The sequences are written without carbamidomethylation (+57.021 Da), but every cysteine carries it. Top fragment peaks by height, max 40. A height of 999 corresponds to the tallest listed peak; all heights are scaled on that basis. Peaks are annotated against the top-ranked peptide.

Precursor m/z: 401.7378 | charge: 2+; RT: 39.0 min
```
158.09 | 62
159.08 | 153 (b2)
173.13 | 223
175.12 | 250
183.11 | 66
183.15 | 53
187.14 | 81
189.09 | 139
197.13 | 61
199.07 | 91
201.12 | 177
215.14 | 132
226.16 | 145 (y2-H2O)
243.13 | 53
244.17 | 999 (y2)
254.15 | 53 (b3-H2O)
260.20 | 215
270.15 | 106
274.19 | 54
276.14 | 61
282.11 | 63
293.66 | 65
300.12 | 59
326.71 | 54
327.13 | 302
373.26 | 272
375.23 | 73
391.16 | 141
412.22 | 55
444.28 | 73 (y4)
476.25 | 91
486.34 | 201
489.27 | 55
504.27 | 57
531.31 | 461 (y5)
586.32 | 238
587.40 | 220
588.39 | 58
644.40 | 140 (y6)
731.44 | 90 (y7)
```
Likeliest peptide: ASISSIPK
Posterior probability: 99%
Other candidates: none
Calculated mass: 801.4596 Da; Precursor mass error: +1.8 ppm; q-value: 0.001; Source protein: Chalcone isomerase domain-containing protein (THAPSDRAFT_1254, B8BQE2); Observed mass: 801.461 Da

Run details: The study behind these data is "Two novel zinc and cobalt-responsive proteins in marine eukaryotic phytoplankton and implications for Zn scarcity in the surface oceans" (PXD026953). Peptides were generated by digestion with trypsin. Note that the instrument was Q Exactive.